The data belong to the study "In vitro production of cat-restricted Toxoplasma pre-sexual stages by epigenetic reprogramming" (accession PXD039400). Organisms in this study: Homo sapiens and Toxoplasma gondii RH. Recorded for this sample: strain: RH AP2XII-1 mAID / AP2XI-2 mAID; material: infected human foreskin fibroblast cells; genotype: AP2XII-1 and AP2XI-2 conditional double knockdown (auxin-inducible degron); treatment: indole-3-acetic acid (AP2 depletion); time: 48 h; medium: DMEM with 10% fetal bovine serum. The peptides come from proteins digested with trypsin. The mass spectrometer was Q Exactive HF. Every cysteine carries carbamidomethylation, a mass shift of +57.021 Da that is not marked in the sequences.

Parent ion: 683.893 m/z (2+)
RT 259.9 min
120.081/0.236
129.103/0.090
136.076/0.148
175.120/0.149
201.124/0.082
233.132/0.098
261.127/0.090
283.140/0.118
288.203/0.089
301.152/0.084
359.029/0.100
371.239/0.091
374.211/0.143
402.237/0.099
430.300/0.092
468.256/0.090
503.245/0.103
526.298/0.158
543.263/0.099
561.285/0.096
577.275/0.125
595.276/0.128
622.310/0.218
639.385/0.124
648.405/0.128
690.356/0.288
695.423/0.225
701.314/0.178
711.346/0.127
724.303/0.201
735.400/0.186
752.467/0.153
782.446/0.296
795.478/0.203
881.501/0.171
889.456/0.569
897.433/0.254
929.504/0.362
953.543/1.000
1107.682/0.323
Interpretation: ATQIGTFFAAIVK (prob. 90%)
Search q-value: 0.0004 | Protein match: Leucine rich repeat containing protein (BN1205_053180, A0A0F7UPY4) | Protein positions: 933-945 | Precursor neutral mass: 1365.771 Da | Stretches of unproven order: A1-Q3, G5-T6, F8-A9, A10-K13
Fragment matches: 120.08 [imm F], 129.10 [y1-H2O], 283.14 [b3-H2O], 301.15 [b3], 430.30 [y4], 648.41 [y6], 795.48 [y7], 953.54 [y9]